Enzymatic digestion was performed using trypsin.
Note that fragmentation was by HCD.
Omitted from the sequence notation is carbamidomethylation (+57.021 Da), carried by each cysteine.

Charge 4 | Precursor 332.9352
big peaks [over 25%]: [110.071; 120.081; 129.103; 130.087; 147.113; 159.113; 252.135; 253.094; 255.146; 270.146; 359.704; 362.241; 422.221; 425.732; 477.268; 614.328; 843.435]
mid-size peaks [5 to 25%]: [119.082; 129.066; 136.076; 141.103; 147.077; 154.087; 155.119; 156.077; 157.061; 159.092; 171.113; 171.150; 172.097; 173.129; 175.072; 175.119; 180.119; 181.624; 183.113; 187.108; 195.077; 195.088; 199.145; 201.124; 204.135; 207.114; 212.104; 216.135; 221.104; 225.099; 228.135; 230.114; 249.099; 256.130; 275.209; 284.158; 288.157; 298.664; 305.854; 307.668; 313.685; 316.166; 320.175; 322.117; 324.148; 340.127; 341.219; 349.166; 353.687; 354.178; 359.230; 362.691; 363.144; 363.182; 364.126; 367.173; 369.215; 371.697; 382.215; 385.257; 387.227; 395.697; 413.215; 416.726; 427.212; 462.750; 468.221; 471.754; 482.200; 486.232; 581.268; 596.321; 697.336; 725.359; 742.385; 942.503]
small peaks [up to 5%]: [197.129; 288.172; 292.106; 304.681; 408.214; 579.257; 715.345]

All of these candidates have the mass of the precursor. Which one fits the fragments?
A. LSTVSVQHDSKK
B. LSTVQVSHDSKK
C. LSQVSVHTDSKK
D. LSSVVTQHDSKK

The answer is D. Matched b and y ions: 10 for A, 8 for B, 6 for C and 16 for D.

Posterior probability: 0.99
Assignments: 129.103 y_1-H2O, 614.328 y_5, 270.146 b_3-H2O, 147.113 y_1, 422.221 y_7^2+, 130.087 y_1-NH3, 110.071 Imm-H, 477.268 y_4, 362.241 y_3, 843.435 y_7, 201.124 b_2, 369.215 b_4-H2O, 173.129 a_2, 471.754 y_8^2+, 363.182 y_6-NH3^2+, 307.668 y_5^2+, 468.221 int(HDSK), 183.113 b_2-H2O, 362.691 y_6-H2O^2+, 359.230 a_4, 181.624 y_3^2+, 482.200 int(TQHD), 288.157 b_3, 413.215 y_7-H2O^2+, 340.127 int(HDS), 367.173 int(TQH), 596.321 y_5-H2O, 742.385 y_6, 275.209 y_2, 725.359 y_6-NH3, 942.503 y_8, 371.697 y_6^2+, 462.750 y_8-H2O^2+, 298.664 y_5-H2O^2+, 387.227 b_4, 349.166 int(TQH-H2O), 322.117 int(HDS-H2O)